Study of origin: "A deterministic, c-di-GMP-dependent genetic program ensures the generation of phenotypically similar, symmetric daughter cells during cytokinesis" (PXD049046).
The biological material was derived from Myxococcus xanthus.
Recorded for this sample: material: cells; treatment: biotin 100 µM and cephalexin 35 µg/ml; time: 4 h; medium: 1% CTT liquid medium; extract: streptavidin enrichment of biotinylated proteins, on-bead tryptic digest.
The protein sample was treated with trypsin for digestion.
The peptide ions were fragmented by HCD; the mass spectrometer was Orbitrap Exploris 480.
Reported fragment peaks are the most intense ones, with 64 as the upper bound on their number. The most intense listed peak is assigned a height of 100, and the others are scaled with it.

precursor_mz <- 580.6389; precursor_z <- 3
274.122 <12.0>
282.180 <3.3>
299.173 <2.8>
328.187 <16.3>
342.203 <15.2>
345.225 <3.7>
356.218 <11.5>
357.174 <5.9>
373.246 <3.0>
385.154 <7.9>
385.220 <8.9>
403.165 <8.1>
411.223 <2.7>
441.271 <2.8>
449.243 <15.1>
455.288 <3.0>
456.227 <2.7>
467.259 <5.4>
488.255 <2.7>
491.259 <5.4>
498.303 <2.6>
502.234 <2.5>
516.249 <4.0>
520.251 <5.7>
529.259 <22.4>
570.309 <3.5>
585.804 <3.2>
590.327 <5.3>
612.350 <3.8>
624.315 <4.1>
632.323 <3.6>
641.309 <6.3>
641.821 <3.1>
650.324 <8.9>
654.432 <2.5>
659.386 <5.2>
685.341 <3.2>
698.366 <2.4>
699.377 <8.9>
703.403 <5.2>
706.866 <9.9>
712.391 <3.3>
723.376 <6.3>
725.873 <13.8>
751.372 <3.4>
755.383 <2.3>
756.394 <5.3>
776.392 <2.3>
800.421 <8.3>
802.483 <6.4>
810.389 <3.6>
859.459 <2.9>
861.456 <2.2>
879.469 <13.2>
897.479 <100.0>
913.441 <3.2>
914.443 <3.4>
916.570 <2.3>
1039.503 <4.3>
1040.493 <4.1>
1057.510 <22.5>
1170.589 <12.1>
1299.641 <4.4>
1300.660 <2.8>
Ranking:
* DIVLELC(cam)PTSNLHTK, 50%
* DLVLELC(cam)PTSNLHTK, 50%
I/L variants: identical fragment masses.
Observed mass: 1738.895 Da
Interpreted peaks (top candidate):
ion	m/z
internal-LC(cam)	274.122
b3	328.187
internal-VLE	342.203
internal-LEL	356.218
internal-ELC(cam)-H2O	385.154
y3	385.220
internal-ELC(cam)	403.165
b4	441.271
y8++	449.243
internal-IVLE	455.288
y4	498.303
internal-LELC(cam)	516.249
y9-H2O++	520.251
y9++	529.259
b5	570.309
y10++	585.804
y5	612.350
y11-H2O++	641.309
y11++	650.324
y6	699.377
y12++	706.866
y13++	756.394
y7	800.421
y8-H2O	879.469
y8	897.479
y9-H2O	1039.503
y9-NH3	1040.493
y9	1057.510
y10	1170.589
y11	1299.641